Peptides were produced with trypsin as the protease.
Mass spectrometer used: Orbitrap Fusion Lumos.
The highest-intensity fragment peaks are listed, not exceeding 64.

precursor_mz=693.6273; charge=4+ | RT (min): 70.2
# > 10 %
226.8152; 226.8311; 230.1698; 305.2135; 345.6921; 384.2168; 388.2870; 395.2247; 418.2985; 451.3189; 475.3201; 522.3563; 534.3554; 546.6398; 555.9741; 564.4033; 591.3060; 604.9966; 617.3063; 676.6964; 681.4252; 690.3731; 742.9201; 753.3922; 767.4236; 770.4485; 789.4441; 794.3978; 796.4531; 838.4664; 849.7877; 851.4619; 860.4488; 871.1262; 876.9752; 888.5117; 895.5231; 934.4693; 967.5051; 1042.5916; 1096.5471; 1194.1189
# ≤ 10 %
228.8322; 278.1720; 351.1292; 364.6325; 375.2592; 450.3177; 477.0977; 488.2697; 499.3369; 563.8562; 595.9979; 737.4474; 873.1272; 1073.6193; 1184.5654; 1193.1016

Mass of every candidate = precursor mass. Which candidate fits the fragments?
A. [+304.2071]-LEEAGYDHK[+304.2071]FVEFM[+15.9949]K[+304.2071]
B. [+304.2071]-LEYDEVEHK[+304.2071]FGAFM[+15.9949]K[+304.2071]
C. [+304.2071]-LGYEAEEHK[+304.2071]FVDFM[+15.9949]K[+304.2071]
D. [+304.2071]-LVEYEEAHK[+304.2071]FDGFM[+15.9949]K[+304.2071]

Option: C; peptide: [+304.2071]-LGYEAEEHK[+304.2071]FVDFM[+15.9949]K[+304.2071].

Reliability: firm
Ion assignments: 451.32 -> y1, 860.45 -> y4, 418.30 -> b1, 475.32 -> b2, 767.42 -> b4, 838.47 -> b5, 967.51 -> b6, 1096.55 -> b7, 617.31 -> b8^2, 555.97 -> b9^3, 605.00 -> b10^3, 534.36 -> y2-CH4SO, 681.43 -> y3-CH4SO, 796.45 -> y4-CH4SO, 895.52 -> y5-CH4SO, 1042.59 -> y6-CH4SO, 305.21 -> whole tag